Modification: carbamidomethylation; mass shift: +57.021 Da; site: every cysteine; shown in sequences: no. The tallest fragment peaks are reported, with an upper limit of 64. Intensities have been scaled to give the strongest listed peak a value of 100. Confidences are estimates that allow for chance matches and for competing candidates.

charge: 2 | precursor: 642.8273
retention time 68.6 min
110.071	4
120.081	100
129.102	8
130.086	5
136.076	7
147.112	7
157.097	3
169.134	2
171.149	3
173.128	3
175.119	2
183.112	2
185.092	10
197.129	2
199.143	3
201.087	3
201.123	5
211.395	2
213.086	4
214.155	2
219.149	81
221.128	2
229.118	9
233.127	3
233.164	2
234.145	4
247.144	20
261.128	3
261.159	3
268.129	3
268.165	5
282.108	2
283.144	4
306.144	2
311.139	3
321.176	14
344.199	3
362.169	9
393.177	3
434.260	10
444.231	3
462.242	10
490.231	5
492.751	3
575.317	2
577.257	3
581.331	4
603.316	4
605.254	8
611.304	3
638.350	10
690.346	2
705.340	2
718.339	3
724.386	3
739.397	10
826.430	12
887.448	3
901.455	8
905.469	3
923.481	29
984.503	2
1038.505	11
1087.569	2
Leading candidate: FVDPSTGFISSK, secure, 99%
Molecular formula: C59H89N13O19; Matched intensity: 77%; Neutral mass: 1283.640 Da; Order taken from the database: F1-V2
Assigned peaks: 120.08 is imm. F, 129.10 is y1-H2O, 130.09 is y1-NH3, 147.11 is y1, 157.10 is internal-PS-CO, 173.13 is internal-IS-CO, 183.11 is internal-IS-H2O, 185.09 is internal-PS, 201.12 is internal-IS, 213.09 is internal-DP, 219.15 is a2, 233.16 is internal-FI-CO, 234.15 is y2, 247.14 is b2, 261.16 is internal-FI, 306.14 is internal-TGF, 321.18 is y3, 362.17 is b3, 393.18 is internal-STGF, 434.26 is y4, 462.24 is y9(2+), 490.23 is internal-PSTGF, 581.33 is y5, 603.32 is internal-PSTGFI, 638.35 is y6, 739.40 is y7, 826.43 is y8, 905.47 is y9-H2O, 923.48 is y9, 1038.51 is y10

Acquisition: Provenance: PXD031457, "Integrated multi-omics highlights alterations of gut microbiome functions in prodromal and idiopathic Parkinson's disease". Protease for the digest: trypsin. Acquisition was done on Q Exactive HF.